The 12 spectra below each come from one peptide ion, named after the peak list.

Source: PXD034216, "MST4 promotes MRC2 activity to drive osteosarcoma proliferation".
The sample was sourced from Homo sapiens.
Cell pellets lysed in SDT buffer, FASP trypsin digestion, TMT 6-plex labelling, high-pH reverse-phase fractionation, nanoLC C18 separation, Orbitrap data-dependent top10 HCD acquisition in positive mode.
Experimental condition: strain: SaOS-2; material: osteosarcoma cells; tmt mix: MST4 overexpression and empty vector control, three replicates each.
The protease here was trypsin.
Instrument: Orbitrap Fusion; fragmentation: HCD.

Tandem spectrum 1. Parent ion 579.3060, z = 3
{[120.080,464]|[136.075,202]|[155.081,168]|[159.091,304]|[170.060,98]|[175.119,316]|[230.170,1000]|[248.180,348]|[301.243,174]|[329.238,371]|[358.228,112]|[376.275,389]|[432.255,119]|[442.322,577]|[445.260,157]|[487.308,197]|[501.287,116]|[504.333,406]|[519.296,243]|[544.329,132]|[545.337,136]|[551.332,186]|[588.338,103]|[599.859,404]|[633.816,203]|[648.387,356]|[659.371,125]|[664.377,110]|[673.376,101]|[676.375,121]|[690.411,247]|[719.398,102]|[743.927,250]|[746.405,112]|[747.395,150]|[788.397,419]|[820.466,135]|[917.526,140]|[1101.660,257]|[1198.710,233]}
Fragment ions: 175.119 = y1; 432.255 = y4; 545.337 = y5; 676.375 = y6; 588.338 = b4; 659.371 = b5; 746.405 = b6; 788.397 = y7-NH3; 230.170 = tag ion
Match: (+229.16)-IMGGASANEMLLSGR
Assignment confidence: 90%
PTMs: a TMT 6/10/11-plex tag on the N-terminus; Molecular formula: C69[13C]4H127N20[15N]O23S2; Monoisotopic mass: 1734.8960 Da; Cleavages seen: 7 of 14; Residues whose order the peaks leave open: I1-G4, A7-E9, L12-G14

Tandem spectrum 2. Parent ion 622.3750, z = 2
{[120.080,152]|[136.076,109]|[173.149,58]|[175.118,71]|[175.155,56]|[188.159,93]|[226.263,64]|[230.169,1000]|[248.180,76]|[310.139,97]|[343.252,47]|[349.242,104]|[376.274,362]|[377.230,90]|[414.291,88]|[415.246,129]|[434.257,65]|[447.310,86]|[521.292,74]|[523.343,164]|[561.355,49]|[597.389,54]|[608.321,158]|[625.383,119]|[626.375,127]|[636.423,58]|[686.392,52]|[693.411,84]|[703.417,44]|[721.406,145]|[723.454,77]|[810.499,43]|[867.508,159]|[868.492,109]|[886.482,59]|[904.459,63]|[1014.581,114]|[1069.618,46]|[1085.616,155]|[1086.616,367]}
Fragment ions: 376.274 = y1; 523.343 = y2; 636.423 = y3; 723.454 = y4; 810.499 = y5; 867.508 = y6; 434.257 = b2; 521.292 = b3; 608.321 = b4; 721.406 = b5; 349.242 = a1; 693.411 = a5; 120.080 = Imm-F; 230.169 = tag ion
Match: (+229.16)-FGSSLFK(+229.16)
Assignment confidence: 99%
PTMs: a TMT 6/10/11-plex tag on the N-terminus and a TMT 6/10/11-plex tag on K7; Molecular formula: C54[13C]8H96N10[15N]2O14; Monoisotopic mass: 1242.7378 Da; Cleavages seen: 6 of 6; Residues whose order the peaks leave open: none

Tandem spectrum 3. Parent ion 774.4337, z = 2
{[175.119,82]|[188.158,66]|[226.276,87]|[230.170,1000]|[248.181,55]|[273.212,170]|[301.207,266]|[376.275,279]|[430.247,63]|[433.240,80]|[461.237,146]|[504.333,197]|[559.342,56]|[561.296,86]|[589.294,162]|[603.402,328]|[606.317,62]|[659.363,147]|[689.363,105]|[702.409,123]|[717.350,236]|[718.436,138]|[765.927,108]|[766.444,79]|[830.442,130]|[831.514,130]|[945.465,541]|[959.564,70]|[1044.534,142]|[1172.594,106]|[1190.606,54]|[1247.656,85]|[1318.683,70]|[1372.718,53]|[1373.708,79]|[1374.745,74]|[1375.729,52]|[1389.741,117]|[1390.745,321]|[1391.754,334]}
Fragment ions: 376.275 = y1; 504.333 = y2; 603.402 = y3; 718.436 = y4; 831.514 = y5; 959.564 = y6; 1247.656 = y8; 301.207 = b1; 461.237 = b2; 589.294 = b3; 717.350 = b4; 830.442 = b5; 945.465 = b6; 1044.534 = b7; 1172.594 = b8; 273.212 = a1; 433.240 = a2; 561.296 = a3; 689.363 = a4; 765.927 = precursor-NH3(2+); 230.170 = tag ion
Match: (+229.16)-AC(+57.02)QQLDVQK(+229.16)
Assignment confidence: 99%
PTMs: a TMT 6/10/11-plex tag on the N-terminus, carbamidomethylation on C2 and a TMT 6/10/11-plex tag on K9; Molecular formula: C60[13C]8H116N16[15N]2O20S; Monoisotopic mass: 1546.8543 Da; Cleavages seen: 8 of 8; Residues whose order the peaks leave open: none

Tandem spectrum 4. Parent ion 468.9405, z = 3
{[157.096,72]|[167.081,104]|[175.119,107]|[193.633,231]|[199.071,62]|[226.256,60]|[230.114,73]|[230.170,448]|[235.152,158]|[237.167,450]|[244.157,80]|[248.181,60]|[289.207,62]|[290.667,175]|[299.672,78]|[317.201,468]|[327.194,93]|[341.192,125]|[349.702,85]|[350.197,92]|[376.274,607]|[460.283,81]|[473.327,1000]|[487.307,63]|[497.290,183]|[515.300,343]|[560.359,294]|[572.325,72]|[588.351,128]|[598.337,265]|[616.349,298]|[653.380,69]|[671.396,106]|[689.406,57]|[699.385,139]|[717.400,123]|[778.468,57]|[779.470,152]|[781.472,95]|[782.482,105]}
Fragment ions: 376.274 = y1; 473.327 = y2; 237.167 = y2(2+); 560.359 = y3; 317.201 = b1; 515.300 = b3; 616.349 = b4; 717.400 = b5; 671.396 = y4-NH3; 497.290 = b3-H2O; 598.337 = b4-H2O; 699.385 = b5-H2O; 289.207 = a1; 487.307 = a3; 588.351 = a4; 689.406 = a5; 230.114 = internal-TQ; 230.170 = tag ion
Match: (+229.16)-SPTTTQSPK(+229.16)
Assignment confidence: 99%
PTMs: a TMT 6/10/11-plex tag on the N-terminus and a TMT 6/10/11-plex tag on K9; Molecular formula: C55[13C]8H107N13[15N]2O20; Monoisotopic mass: 1403.8026 Da; Cleavages seen: 7 of 8; Residues whose order the peaks leave open: P2-T3

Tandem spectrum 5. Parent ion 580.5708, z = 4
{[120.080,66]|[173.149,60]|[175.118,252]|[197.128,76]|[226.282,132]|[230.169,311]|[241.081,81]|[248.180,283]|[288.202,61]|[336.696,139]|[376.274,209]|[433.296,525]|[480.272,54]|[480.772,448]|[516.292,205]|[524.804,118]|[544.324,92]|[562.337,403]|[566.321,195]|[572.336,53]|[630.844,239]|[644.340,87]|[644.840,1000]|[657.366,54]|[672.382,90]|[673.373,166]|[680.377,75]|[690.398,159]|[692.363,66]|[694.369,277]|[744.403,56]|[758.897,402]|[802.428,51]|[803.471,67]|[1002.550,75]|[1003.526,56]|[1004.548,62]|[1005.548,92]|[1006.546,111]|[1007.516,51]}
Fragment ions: 376.274 = y1; 433.296 = y2; 562.337 = y3; 690.398 = y4; 803.471 = y5; 680.377 = y10(2+); 480.772 = b4(2+); 516.292 = b5(2+); 644.840 = b7(2+); 694.369 = b8(2+); 758.897 = b9(2+); 544.324 = y3-H2O; 672.382 = y4-H2O; 673.373 = y4-NH3; 336.696 = y4-H2O(2+); 230.169 = tag ion
Match: (+229.16)-EK(+229.16)EDAQEVELQEGK(+229.16)
Assignment confidence: 99%
PTMs: a TMT 6/10/11-plex tag on the N-terminus, a TMT 6/10/11-plex tag on K2 and a TMT 6/10/11-plex tag on K14; Molecular formula: C91[13C]12H170N21[15N]3O35; Monoisotopic mass: 2318.2574 Da; Cleavages seen: 9 of 13; Residues whose order the peaks leave open: E1-D4, Q6-E7

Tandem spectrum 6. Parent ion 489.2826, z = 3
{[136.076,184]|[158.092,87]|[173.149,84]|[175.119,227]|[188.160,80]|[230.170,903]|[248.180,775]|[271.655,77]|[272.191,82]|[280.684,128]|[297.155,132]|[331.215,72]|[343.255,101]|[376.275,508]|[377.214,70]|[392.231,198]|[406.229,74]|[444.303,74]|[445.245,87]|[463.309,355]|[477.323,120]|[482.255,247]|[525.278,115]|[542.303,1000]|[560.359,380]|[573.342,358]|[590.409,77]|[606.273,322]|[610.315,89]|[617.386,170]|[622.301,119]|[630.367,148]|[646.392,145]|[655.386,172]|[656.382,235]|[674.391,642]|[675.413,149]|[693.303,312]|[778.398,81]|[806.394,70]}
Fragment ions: 175.119 = y1; 445.245 = y4; 542.303 = y5; 271.655 = y5(2+); 655.386 = y6; 343.255 = b1; 444.303 = b2; 573.342 = b3; 674.391 = b4; 406.229 = b5(2+); 158.092 = y1-NH3; 525.278 = y5-NH3; 656.382 = b4-H2O; 646.392 = a4; 297.155 = internal-PAQ; 230.170 = tag ion
Match: (+229.16)-LTETHLPAQAR
Assignment confidence: 99%
PTMs: a TMT 6/10/11-plex tag on the N-terminus; Molecular formula: C61[13C]4H109N18[15N]O19; Monoisotopic mass: 1464.8252 Da; Cleavages seen: 8 of 10; Residues whose order the peaks leave open: A8-A10

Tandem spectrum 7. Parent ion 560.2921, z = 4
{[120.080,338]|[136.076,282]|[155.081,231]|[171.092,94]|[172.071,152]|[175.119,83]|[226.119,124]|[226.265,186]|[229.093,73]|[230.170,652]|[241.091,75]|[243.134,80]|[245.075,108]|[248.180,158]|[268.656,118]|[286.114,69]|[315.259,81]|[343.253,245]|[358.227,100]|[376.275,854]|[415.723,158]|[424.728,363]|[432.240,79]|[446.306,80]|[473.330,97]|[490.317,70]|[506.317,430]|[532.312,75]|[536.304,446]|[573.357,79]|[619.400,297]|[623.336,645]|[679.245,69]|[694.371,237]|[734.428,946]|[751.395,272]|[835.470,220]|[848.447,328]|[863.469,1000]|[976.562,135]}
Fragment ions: 376.275 = y1; 536.304 = y2; 268.656 = y2(2+); 623.336 = y3; 694.371 = y4; 751.395 = y5; 848.447 = y6; 424.728 = y6(2+); 343.253 = b1; 506.317 = b2; 619.400 = b3; 734.428 = b4; 863.469 = b5; 415.723 = y6-H2O(2+); 315.259 = a1; 835.470 = a5; 155.081 = internal-PG; 172.071 = internal-GN; 226.119 = internal-PGA; 229.093 = internal-GGN; 243.134 = internal-EL; 245.075 = internal-DE; 286.114 = internal-GGGN; 136.076 = Imm-Y; 230.170 = tag ion
Match: (+229.16)-LYLDELEGGGNPGASC(+57.02)K(+229.16)
Assignment confidence: 99%
PTMs: a TMT 6/10/11-plex tag on the N-terminus, carbamidomethylation on C16 and a TMT 6/10/11-plex tag on K17; Molecular formula: C91[13C]8H158N22[15N]2O32S; Monoisotopic mass: 2237.1404 Da; Cleavages seen: 11 of 16; Residues whose order the peaks leave open: L6-N11

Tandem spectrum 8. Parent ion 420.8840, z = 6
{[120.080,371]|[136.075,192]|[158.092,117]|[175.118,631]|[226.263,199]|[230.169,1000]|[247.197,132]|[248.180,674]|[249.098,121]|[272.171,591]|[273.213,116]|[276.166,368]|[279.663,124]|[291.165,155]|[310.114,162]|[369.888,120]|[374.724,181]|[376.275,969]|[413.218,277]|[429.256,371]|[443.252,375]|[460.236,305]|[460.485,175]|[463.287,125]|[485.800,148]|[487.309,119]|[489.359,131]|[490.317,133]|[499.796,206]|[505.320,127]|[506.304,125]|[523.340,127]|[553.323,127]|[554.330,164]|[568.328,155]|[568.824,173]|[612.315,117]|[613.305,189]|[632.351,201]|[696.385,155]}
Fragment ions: 175.118 = y1; 276.166 = y2; 413.218 = y3; 612.315 = y5; 523.340 = b2; 374.724 = b4(2+); 443.252 = b5(2+); 499.796 = b6(2+); 568.328 = b7(2+); 632.351 = b8(2+); 696.385 = b9(2+); 613.305 = b13(3+); 158.092 = y1-NH3; 505.320 = b2-H2O; 506.304 = b2-NH3; 310.114 = internal-HGD; 230.169 = tag ion
Match: (+229.16)-RHPQHLHQQHHGDAAQHTR
Assignment confidence: 99%
PTMs: a TMT 6/10/11-plex tag on the N-terminus; Molecular formula: C103[13C]4H163N42[15N]O29; Monoisotopic mass: 2519.2706 Da; Cleavages seen: 12 of 18; Residues whose order the peaks leave open: R1-H2, P3-Q4, H10-D13, A15-Q16

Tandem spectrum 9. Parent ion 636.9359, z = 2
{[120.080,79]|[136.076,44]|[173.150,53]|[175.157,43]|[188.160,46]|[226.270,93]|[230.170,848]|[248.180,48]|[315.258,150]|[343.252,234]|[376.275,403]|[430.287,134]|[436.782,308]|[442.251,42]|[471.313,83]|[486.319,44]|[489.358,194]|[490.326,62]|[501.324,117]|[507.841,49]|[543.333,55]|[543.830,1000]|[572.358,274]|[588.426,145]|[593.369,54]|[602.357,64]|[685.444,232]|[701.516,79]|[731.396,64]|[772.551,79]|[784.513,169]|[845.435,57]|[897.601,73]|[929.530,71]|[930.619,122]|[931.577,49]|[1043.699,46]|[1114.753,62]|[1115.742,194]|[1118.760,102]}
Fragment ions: 376.275 = y1; 489.358 = y2; 588.426 = y3; 701.516 = y4; 772.551 = y5; 930.619 = y7; 343.252 = b1; 430.287 = b2; 501.324 = b3; 572.358 = b4; 685.444 = b5; 784.513 = b6; 897.601 = b7; 315.258 = a1; 230.170 = tag ion
Match: (+229.16)-LSAAIVLK(+229.16)
Assignment confidence: 99%
PTMs: a TMT 6/10/11-plex tag on the N-terminus and a TMT 6/10/11-plex tag on K8; Molecular formula: C54[13C]8H111N11[15N]2O14; Monoisotopic mass: 1271.8583 Da; Cleavages seen: 7 of 7; Residues whose order the peaks leave open: none

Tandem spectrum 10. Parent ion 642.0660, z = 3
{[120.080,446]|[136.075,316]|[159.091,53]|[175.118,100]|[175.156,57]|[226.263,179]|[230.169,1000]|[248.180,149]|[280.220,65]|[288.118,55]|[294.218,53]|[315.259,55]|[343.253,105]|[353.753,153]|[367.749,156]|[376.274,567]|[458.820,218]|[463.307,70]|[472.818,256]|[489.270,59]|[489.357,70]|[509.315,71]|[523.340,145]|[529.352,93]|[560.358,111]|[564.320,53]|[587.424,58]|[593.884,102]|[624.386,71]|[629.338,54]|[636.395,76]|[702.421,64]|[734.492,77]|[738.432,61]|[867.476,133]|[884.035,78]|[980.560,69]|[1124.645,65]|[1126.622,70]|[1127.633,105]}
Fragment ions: 376.274 = y1; 523.340 = y2; 624.386 = y3; 738.432 = y4; 867.476 = y5; 980.560 = y6; 587.424 = b1; 294.218 = b1(2+); 734.492 = b2; 367.749 = b2(2+); 472.818 = b4(2+); 529.352 = b5(2+); 593.884 = b6(2+); 636.395 = precursor-NH3(3+); 120.080 = Imm-F; 230.169 = tag ion
Match: (+229.16)-K(+229.16)FPLLENTFK(+229.16)
Assignment confidence: 99%
PTMs: a TMT 6/10/11-plex tag on the N-terminus, a TMT 6/10/11-plex tag on K1 and a TMT 6/10/11-plex tag on K10; Molecular formula: C84[13C]12H153N16[15N]3O21; Monoisotopic mass: 1923.1802 Da; Cleavages seen: 8 of 9; Residues whose order the peaks leave open: P3-L4

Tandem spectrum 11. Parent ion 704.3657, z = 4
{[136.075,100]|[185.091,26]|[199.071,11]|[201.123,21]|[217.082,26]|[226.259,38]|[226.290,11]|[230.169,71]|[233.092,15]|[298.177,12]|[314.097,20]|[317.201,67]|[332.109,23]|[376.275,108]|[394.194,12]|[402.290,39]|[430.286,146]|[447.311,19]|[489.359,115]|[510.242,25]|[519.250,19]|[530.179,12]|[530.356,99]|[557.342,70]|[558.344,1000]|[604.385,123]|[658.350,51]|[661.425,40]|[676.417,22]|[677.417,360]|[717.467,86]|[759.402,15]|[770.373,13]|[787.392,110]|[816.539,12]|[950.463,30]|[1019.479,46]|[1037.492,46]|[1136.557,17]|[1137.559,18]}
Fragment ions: 376.275 = y1; 489.359 = y2; 604.385 = y3; 717.467 = y4; 816.539 = y5; 658.350 = b4; 787.392 = b5; 950.463 = b6; 1037.492 = b7; 1136.557 = b8; 770.373 = b5-NH3; 1019.479 = b7-H2O; 759.402 = a5; 314.097 = internal-SED-H2O; 332.109 = internal-SED; 136.075 = Imm-Y; 230.169 = tag ion; 1137.559 = b8 isotope
Match: (+229.16)-WGGQEYSVTTLSEDDTVLDLK(+229.16)
Assignment confidence: 99%
PTMs: a TMT 6/10/11-plex tag on the N-terminus and a TMT 6/10/11-plex tag on K21; Molecular formula: C119[13C]8H198N26[15N]2O43; Monoisotopic mass: 2813.4377 Da; Cleavages seen: 10 of 20; Residues whose order the peaks leave open: W1-Q4, T9-T16

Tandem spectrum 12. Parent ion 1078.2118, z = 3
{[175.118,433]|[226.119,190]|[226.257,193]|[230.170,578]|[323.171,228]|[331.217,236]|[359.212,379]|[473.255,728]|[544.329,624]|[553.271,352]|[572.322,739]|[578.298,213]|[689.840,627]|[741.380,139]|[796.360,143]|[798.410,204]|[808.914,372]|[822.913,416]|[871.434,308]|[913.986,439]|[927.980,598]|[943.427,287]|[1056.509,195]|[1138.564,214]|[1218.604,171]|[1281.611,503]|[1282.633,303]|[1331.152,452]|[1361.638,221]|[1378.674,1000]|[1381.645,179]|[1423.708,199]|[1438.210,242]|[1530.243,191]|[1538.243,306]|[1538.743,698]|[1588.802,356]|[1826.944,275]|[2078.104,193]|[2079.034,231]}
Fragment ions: 175.118 = y1; 553.271 = y4; 796.360 = y6; 943.427 = y7; 1056.509 = y8; 1281.611 = y10; 1378.674 = y11; 689.840 = y11(2+); 1588.802 = y13; 1282.633 = y22(2+); 1331.152 = y23(2+); 359.212 = b1; 473.255 = b2; 572.322 = b3; 798.410 = b5; 578.298 = b8(2+); 741.380 = b12(2+); 822.913 = b13(2+); 871.434 = b14(2+); 927.980 = b15(2+); 1361.638 = y11-NH3; 1138.564 = b8-NH3; 331.217 = a1; 544.329 = a3; 226.119 = internal-PQ; 323.171 = internal-PPQ; 230.170 = tag ion
Match: (+229.16)-ENVPENSRPATGYPLPPQIFNESQYR
Assignment confidence: 99%
PTMs: a TMT 6/10/11-plex tag on the N-terminus; Molecular formula: C141[13C]4H219N38[15N]O45; Monoisotopic mass: 3231.6152 Da; Cleavages seen: 16 of 25; Residues whose order the peaks leave open: N6-R8, P9-G12, P17-Q18, N21-E22, S23-Y25